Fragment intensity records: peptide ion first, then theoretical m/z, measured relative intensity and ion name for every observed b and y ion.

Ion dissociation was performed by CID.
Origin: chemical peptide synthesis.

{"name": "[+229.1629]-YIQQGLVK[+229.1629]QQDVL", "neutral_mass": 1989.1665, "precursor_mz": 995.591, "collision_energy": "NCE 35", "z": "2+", "mzs": [393.234, 506.318, 634.376, 694.937, 758.966, 762.435, 819.456, 822.995, 880.509, 930.043, 932.540, 959.572, 1031.609, 1058.641, 1171.725, 1228.746, 1356.805, 1388.867, 1484.863, 1597.948], "intensities": [6, 6, 6, 8, 9, 6, 4, 11, 100, 22, 7, 9, 8, 4, 2, 8, 4, 3, 5, 4], "ann": ["b1", "b2", "b3", "b8(2+)", "b9(2+)", "b4", "b5", "b10(2+)", "b11(2+)", "b12(2+)", "b6", "y6", "b7", "y7", "y8", "y9", "y10", "b8", "y11", "y12"]}

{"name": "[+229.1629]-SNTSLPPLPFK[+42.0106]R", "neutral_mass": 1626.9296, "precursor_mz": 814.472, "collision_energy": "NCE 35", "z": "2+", "mzs": [317.202, 345.224, 431.245, 505.313, 532.293, 589.346, 619.325, 702.430, 732.409, 799.482, 829.462, 896.535, 1009.619, 1039.599, 1096.651, 1197.699, 1283.720, 1311.742, 1453.825], "intensities": [3, 1, 4, 1, 7, 16, 36, 3, 57, 9, 2, 100, 9, 13, 10, 5, 1, 4, 4], "ann": ["b1", "y2", "b2", "y8(2+)", "b3", "y4", "b4", "y5", "b5", "y6", "b6", "y7", "y8", "b8", "y9", "y10", "b10", "y11", "b11"]}

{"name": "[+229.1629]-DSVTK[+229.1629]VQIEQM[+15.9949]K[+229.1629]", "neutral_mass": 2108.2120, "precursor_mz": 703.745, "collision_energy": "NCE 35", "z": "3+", "mzs": [495.305, 544.839, 608.869, 651.370, 665.411, 729.932, 780.412, 793.961, 883.018], "intensities": [20, 40, 100, 40, 60, 80, 20, 40, 20], "ann": ["b5(2+)", "b6(2+)", "b7(2+)", "y3", "b8(2+)", "b9(2+)", "y4", "b10(2+)", "y11(2+)"]}

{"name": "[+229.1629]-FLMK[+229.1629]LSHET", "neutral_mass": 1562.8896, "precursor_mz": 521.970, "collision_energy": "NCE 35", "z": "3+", "mzs": [249.108, 386.167, 473.199, 489.814, 490.323, 546.356, 589.872, 658.402], "intensities": [3, 7, 50, 20, 10, 37, 67, 100], "ann": ["y2", "y3", "y4", "b4(2+)", "b2", "b5(2+)", "b6(2+)", "b7(2+)"]}

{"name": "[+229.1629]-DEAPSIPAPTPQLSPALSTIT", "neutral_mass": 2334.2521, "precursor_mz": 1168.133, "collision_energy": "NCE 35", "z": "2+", "mzs": [474.240, 545.277, 702.403, 729.362, 789.435, 842.446, 1010.536, 1127.631, 1208.636, 1325.731, 1433.747, 1493.821, 1546.831, 1606.905, 1633.864, 1790.990, 1915.037], "intensities": [5, 17, 4, 11, 2, 100, 32, 13, 19, 23, 2, 81, 7, 3, 10, 14, 1], "ann": ["b2", "b3", "y7", "b5", "y8", "b6", "b8", "y11", "b10", "y13", "b12", "y15", "b13", "y16", "b14", "y18", "b17"]}

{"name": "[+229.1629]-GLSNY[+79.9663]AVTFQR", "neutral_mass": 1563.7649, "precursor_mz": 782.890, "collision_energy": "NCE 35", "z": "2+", "mzs": [287.192, 303.178, 400.276, 450.246, 487.308, 551.294, 583.255, 601.351, 639.798, 650.362, 721.399, 844.380, 915.417, 964.429, 1014.486, 1078.472, 1115.534, 1165.504, 1262.602, 1278.588, 1390.661], "intensities": [34, 17, 65, 43, 22, 76, 3, 26, 2, 21, 36, 24, 45, 14, 100, 32, 16, 95, 15, 20, 48], "ann": ["b1", "y2", "b2", "y3", "b3", "y4", "y9(2+)", "b4", "y10(2+)", "y5", "y6", "b5", "b6", "y7", "b7", "y8", "b8", "y9", "b9", "y10", "b10"]}

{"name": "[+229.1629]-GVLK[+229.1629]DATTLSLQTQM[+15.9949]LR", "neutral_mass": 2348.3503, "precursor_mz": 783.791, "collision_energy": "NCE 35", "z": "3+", "mzs": [486.318, 521.837, 572.361, 622.884, 679.426, 722.942, 747.385, 843.514, 894.038, 992.519, 1378.736], "intensities": [100, 20, 20, 20, 30, 20, 70, 20, 10, 20, 20], "ann": ["b5(2+)", "b6(2+)", "b7(2+)", "b8(2+)", "b9(2+)", "b10(2+)", "y13(2+)", "b12(2+)", "b13(2+)", "y8", "y12"]}

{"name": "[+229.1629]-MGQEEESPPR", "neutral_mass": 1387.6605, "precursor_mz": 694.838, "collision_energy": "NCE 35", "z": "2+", "mzs": [272.172, 361.211, 369.224, 418.232, 422.196, 456.257, 546.291, 585.299, 675.333, 714.342, 804.376, 843.384, 933.419, 971.443, 1020.451, 1028.464, 1117.503, 1214.556], "intensities": [3, 14, 18, 5, 1, 94, 16, 30, 35, 25, 45, 9, 100, 4, 57, 33, 2, 6], "ann": ["y2", "b1", "y3", "b2", "y7(2+)", "y4", "b3", "y5", "b4", "y6", "b5", "y7", "b6", "y8", "b7", "y9", "b8", "b9"]}

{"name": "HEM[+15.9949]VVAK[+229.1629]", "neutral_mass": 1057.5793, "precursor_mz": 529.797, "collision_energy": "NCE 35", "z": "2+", "mzs": [267.109, 323.228, 376.276, 396.746, 414.144, 447.313, 461.267, 513.213, 546.381, 612.281, 645.450, 683.318, 792.485, 921.528], "intensities": [61, 1, 50, 3, 16, 100, 12, 57, 88, 43, 45, 17, 82, 12], "ann": ["b2", "y4(2+)", "y1", "y5(2+)", "b3", "y2", "y6(2+)", "b4", "y3", "b5", "y4", "b6", "y5", "y6"]}